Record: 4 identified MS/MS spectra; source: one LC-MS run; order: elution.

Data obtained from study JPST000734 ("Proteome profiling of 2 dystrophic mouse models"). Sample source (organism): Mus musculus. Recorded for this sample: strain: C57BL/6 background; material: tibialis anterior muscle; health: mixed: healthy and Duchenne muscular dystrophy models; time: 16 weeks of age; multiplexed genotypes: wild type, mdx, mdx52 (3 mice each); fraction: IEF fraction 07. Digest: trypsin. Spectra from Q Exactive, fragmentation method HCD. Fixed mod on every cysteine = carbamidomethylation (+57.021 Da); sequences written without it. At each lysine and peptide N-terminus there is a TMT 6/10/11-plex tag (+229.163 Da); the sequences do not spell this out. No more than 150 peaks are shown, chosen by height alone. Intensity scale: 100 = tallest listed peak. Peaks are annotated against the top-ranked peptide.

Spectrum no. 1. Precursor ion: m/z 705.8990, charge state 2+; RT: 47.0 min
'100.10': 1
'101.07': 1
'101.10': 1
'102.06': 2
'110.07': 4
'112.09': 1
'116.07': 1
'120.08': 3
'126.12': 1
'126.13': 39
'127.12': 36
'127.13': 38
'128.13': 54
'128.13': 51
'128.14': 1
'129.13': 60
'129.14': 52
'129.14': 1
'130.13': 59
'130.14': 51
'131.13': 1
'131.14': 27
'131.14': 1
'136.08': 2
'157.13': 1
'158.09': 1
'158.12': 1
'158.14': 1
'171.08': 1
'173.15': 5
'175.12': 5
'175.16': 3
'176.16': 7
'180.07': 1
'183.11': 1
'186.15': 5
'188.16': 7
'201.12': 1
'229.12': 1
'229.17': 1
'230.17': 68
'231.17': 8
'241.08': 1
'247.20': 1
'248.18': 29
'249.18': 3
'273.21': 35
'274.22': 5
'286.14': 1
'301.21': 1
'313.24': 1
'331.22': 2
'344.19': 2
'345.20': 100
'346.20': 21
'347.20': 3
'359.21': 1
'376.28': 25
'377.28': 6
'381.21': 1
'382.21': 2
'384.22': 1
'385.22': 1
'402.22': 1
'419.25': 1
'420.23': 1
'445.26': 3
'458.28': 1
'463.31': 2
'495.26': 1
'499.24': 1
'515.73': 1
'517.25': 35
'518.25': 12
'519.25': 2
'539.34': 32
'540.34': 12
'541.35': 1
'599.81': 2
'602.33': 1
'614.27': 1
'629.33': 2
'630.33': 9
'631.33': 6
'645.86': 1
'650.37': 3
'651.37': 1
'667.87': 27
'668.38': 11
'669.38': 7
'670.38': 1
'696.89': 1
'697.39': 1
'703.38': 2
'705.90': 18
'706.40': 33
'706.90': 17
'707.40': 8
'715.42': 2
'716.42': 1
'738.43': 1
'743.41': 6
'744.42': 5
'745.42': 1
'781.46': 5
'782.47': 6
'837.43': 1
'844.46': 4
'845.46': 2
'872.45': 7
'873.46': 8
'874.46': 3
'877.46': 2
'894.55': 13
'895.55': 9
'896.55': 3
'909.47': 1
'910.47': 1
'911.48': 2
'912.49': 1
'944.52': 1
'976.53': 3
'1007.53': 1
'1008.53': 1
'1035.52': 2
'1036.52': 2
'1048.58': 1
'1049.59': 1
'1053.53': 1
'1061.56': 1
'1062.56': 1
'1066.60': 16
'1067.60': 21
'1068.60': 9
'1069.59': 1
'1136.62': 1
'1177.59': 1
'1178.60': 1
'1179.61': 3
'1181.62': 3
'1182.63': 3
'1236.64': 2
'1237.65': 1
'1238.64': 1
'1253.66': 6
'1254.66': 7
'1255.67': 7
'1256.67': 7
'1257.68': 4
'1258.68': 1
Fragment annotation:
345.20 → b1
230.17 → whole tag
129.13 → reporter
130.13 → reporter
128.13 → reporter
129.14 → reporter
130.14 → reporter
128.13 → reporter
126.13 → reporter
127.13 → reporter
127.12 → reporter
517.25 → b3
539.34 → y2
131.14 → reporter
376.28 → y1
346.20 → b1 isotope
1067.60 → y7 isotope
705.90 → precursor++
1066.60 → y7
894.55 → y5
540.34 → y2 isotope
518.25 → b3 isotope
668.38 → y3
895.55 → y5 isotope
1068.60 → y7 2nd isotope
630.33 → b4
873.46 → b6 isotope
231.17 → whole tag isotope
872.45 → b6
669.38 → y3 isotope
743.41 → b5
377.28 → y1 isotope
631.33 → b4 isotope
781.46 → y4
744.42 → b5 isotope
844.46 → a6
650.37 → y3-H2O
874.46 → b6 2nd isotope
896.55 → y5 2nd isotope
347.20 → b1 2nd isotope
1036.52 → b7 isotope
715.42 → a5
1035.52 → b7
519.25 → b3 2nd isotope
845.46 → a6 isotope
136.08 → Y immonium
102.06 → E immonium
131.14 → reporter
696.89 → precursor-H2O++
541.35 → y2 2nd isotope
129.14 → reporter
1008.53 → a7 isotope
1007.53 → a7
286.14 → int GDI
670.38 → y3 2nd isotope
651.37 → y3-H2O isotope
716.42 → a5 isotope
128.14 → reporter
131.13 → reporter
745.42 → b5 2nd isotope
402.22 → b2
201.12 → int DI-CO
1049.59 → y7-H2O isotope
697.39 → precursor-H2O++ isotope
229.12 → int DI
499.24 → b3-H2O
602.33 → a4
126.12 → reporter
1048.58 → y7-H2O
Suggested sequence: N(+0.98)GDILEYK (confidence 99%)
Monoisotopic mass: 1409.7808 Da; Bond coverage: 7 of 7; Precursor neutral mass: 1409.783 Da

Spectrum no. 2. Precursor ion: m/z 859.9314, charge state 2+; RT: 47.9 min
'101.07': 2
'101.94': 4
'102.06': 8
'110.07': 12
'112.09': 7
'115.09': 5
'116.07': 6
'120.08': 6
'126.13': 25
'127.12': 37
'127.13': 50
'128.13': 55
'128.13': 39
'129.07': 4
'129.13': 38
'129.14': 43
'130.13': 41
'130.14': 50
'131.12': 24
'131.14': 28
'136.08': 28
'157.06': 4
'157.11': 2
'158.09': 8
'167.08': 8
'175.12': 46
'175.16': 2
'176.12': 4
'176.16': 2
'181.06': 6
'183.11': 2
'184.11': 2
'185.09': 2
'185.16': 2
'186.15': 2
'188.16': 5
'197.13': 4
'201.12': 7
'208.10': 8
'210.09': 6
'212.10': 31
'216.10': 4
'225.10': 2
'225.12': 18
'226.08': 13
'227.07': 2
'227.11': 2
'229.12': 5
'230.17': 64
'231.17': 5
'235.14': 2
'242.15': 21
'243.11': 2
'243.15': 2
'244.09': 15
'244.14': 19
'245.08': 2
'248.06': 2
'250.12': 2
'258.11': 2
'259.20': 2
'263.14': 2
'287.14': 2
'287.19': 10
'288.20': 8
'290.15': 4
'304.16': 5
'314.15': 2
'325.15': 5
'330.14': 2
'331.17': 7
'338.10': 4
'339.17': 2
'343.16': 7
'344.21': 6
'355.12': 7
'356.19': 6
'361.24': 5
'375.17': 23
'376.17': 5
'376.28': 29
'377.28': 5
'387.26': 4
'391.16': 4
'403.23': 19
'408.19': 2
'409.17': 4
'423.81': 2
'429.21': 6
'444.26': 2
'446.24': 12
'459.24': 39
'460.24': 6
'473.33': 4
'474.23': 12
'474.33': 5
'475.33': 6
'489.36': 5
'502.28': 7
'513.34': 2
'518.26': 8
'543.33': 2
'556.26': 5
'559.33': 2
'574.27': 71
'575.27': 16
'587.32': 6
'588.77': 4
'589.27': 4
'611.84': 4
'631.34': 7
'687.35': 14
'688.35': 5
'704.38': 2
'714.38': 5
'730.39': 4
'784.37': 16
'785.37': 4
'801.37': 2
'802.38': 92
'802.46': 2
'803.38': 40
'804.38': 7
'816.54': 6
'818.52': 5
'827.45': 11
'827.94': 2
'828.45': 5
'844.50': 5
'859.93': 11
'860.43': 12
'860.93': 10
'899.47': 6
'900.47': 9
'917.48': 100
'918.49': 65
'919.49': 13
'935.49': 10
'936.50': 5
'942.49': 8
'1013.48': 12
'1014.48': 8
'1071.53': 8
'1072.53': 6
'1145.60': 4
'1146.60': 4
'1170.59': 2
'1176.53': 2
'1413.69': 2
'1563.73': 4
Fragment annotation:
917.48 → y8
802.38 → b6
574.27 → b4
918.49 → y8 isotope
230.17 → whole tag
128.13 → reporter
127.13 → reporter
130.14 → reporter
175.12 → y1
129.14 → reporter
130.13 → reporter
803.38 → b6 isotope
128.13 → reporter
459.24 → b3
129.13 → reporter
127.12 → reporter
212.10 → int PN
136.08 → Y immonium
131.14 → reporter
126.13 → reporter
375.17 → int PNY
244.14 → y2
575.27 → b4 isotope
784.37 → b6-H2O
687.35 → b5
919.49 → y8 2nd isotope
860.43 → precursor++ isotope
474.23 → int PNYV
1013.48 → b8
859.93 → precursor++
860.93 → precursor++ 2nd isotope
287.19 → b1
1014.48 → b8 isotope
158.09 → y1-NH3
804.38 → b6 2nd isotope
201.12 → int LS
112.09 → R-NH3 immonium
331.17 → y3
899.47 → y8-H2O
344.21 → b2
460.24 → b3 isotope
587.32 → int PNYVL
231.17 → whole tag isotope
229.12 → int DL
688.35 → b5 isotope
376.17 → int PNY isotope
556.26 → b4-H2O
129.07 → int SS(-18.01)-CO
176.12 → y1 isotope
785.37 → b6-H2O isotope
1146.60 → y10 isotope
1145.60 → y10
157.06 → int SS(-18.01)
444.26 → y4
1176.53 → b9
183.11 → int LS-H2O
184.11 → int PN-CO
259.20 → a1
263.14 → int YV
543.33 → y5
314.15 → y3-NH3
227.11 → y2-NH3
235.14 → int YV-CO
157.11 → y1-H2O
Suggested sequence: GGDDLDPNYVLSS(-18.01)R (confidence 85%)
Monoisotopic mass: 1717.8474 Da; Bond coverage: 12 of 13; Precursor neutral mass: 1717.848 Da

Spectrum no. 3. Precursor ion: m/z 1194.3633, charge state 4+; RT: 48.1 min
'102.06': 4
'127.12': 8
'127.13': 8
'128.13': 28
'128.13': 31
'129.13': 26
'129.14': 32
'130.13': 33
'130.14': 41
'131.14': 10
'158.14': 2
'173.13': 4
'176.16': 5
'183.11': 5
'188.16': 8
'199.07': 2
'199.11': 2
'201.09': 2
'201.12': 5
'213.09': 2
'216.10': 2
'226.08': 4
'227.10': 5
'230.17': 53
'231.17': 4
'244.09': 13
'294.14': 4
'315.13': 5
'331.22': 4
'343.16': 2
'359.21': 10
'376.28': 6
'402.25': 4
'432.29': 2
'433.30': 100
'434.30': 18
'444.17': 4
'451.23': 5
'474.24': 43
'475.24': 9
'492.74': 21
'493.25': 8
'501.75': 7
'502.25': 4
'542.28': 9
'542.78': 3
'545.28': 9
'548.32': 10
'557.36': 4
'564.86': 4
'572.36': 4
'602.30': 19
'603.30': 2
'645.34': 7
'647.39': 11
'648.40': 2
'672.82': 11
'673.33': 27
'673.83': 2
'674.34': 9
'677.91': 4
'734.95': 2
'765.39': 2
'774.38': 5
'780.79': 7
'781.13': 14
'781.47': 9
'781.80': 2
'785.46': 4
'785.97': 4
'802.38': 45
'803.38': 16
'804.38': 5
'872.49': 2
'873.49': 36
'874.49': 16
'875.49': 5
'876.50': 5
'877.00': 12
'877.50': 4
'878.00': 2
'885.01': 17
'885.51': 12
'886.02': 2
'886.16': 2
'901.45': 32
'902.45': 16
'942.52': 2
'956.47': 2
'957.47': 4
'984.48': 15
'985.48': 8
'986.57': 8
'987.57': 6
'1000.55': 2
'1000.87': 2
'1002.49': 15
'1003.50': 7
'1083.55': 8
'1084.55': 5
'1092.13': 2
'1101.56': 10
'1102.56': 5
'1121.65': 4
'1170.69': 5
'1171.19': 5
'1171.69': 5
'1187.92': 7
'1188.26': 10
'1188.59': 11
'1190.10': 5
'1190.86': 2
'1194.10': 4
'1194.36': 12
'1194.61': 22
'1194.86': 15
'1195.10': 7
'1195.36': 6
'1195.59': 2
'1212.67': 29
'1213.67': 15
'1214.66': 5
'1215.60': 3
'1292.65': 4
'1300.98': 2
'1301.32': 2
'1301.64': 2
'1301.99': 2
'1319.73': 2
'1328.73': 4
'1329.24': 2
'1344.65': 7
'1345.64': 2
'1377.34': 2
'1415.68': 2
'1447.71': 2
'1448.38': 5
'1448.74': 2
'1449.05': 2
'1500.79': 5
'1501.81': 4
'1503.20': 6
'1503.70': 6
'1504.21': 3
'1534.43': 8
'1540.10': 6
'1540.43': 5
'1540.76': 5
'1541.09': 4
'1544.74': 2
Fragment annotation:
433.30 → y2
230.17 → whole tag
802.38 → b6
474.24 → b2
130.14 → reporter
873.49 → y6
130.13 → reporter
129.14 → reporter
901.45 → b7
128.13 → reporter
1212.67 → y9
128.13 → reporter
673.33 → b5
129.13 → reporter
602.30 → b4
434.30 → y2 isotope
885.01 → y12++
902.45 → b7 isotope
874.49 → y6 isotope
803.38 → b6 isotope
1213.67 → y9 isotope
1002.49 → b8
984.48 → b8-H2O
781.13 → y15+++ isotope
244.09 → int NE
877.00 → y12-NH3++ isotope
885.51 → y12++ isotope
647.39 → y4
1188.59 → b27+++ 2nd isotope
1188.26 → b27+++ isotope
131.14 → reporter
548.32 → y3
359.21 → b1
1101.56 → b9
545.28 → b3
674.34 → b5 isotope
781.47 → y15+++ 2nd isotope
475.24 → b2 isotope
985.48 → b8-H2O isotope
127.13 → reporter
127.12 → reporter
986.57 → y7
1083.55 → b9-H2O
780.79 → y15+++
1003.50 → b8 isotope
1344.65 → b11
645.34 → a5
1187.92 → b27+++
1503.70 → b24++ isotope
376.28 → y1
1503.20 → b24++
987.57 → y7 isotope
183.11 → int VT-H2O
876.50 → y12-NH3++
875.49 → y6 2nd isotope
315.13 → int NEA
1170.69 → y15++
1214.66 → y9 2nd isotope
227.10 → int PE
1102.56 → b9 isotope
804.38 → b6 2nd isotope
1171.19 → y15++ isotope
201.12 → int VT
1084.55 → b9-H2O isotope
1171.69 → y15++ 2nd isotope
774.38 → a6
331.22 → a1
785.97 → y10++ isotope
557.36 → int QAK
231.17 → whole tag isotope
572.36 → int DVK
173.13 → int VT-CO
102.06 → E immonium
444.17 → int NEAE
785.46 → y10++
877.50 → y12-NH3++ 2nd isotope
226.08 → int NE-H2O
1215.60 → b10
1504.21 → b24++ 2nd isotope
886.02 → y12++ 2nd isotope
603.30 → b4 isotope
1447.71 → b34+++
1319.73 → y18-NH3++
201.09 → int AE
1544.74 → b13
216.10 → int SQ
1000.55 → y21+++
878.00 → y12-NH3++ 3rd isotope
1345.64 → b11 isotope
1000.87 → y21+++ isotope
648.40 → y4 isotope
343.16 → int VNE
1301.32 → b30+++ isotope
781.80 → y15+++ 3rd isotope
199.11 → int PE-CO
1300.98 → b30+++
1415.68 → b12
942.52 → y13++
Suggested sequence: EDAGAEVTVNEAETESQEEADVKDQAKPELPEVDGK at M+1 (confidence 98%)
Monoisotopic mass: 4772.4175 Da; Bond coverage: 25 of 35; Precursor neutral mass: 4773.424 Da (M+1 peak)

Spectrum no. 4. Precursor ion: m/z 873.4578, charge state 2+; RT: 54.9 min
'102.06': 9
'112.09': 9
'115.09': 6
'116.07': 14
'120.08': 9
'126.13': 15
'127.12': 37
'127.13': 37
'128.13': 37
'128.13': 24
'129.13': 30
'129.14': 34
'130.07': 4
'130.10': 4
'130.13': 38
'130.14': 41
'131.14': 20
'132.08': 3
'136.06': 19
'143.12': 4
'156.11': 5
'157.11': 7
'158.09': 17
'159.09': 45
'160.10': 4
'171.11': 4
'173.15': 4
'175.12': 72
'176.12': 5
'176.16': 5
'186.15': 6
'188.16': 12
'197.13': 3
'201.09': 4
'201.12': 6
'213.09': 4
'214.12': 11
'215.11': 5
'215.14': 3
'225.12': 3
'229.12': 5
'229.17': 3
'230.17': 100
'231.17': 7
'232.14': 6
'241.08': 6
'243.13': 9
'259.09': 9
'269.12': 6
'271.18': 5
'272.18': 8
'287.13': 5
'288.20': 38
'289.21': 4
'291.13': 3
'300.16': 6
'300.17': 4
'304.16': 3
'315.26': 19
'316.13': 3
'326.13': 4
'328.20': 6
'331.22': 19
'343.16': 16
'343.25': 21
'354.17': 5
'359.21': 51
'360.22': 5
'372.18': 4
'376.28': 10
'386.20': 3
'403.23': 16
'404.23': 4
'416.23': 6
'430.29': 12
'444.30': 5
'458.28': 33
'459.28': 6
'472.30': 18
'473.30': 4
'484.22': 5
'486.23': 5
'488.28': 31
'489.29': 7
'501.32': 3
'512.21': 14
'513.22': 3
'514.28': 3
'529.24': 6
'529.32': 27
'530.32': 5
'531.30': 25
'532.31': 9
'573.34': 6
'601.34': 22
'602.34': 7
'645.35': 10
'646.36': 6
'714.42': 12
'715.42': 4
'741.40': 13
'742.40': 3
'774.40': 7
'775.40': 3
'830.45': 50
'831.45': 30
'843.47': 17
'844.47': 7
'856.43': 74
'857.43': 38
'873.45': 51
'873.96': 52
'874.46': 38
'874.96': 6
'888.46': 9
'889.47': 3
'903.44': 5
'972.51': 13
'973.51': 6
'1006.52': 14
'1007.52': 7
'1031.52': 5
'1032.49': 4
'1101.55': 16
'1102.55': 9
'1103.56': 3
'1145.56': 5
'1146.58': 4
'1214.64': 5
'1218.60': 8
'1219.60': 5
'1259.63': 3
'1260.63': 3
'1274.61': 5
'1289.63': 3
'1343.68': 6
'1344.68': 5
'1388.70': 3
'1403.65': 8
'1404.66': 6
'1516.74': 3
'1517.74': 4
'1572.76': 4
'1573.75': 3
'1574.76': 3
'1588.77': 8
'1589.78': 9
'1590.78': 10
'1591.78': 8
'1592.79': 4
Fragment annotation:
230.17 → whole tag
175.12 → y1
873.96 → precursor++ isotope
873.45 → precursor++
130.14 → reporter
874.46 → precursor++ 2nd isotope
130.13 → reporter
128.13 → reporter
127.12 → reporter
127.13 → reporter
129.14 → reporter
129.13 → reporter
128.13 → reporter
601.34 → b3
343.25 → b1
131.14 → reporter
315.26 → a1
472.30 → b2
843.47 → b5
158.09 → y1-NH3
1101.55 → b7
126.13 → reporter
972.51 → b6
714.42 → b4
645.35 → y5
1102.55 → b7 isotope
112.09 → R-NH3 immonium
102.06 → E immonium
1403.65 → y11
231.17 → whole tag isotope
602.34 → b3 isotope
157.11 → y1-H2O
844.47 → b5 isotope
774.40 → y6
973.51 → b6 isotope
1404.66 → y11 isotope
573.34 → a3
646.36 → y5 isotope
874.96 → precursor++ 3rd isotope
1145.56 → y9
903.44 → y7
1274.61 → y10
354.17 → int EEL-H2O
176.12 → y1 isotope
444.30 → a2
1214.64 → b8
372.18 → int EEL
473.30 → b2 isotope
715.42 → b4 isotope
1103.56 → b7 2nd isotope
775.40 → y6 isotope
Suggested sequence: IEELEEEIE(+14.02)AE(+14.02)R (confidence 85%)
Monoisotopic mass: 1744.8934 Da; Bond coverage: 9 of 11; Precursor neutral mass: 1744.901 Da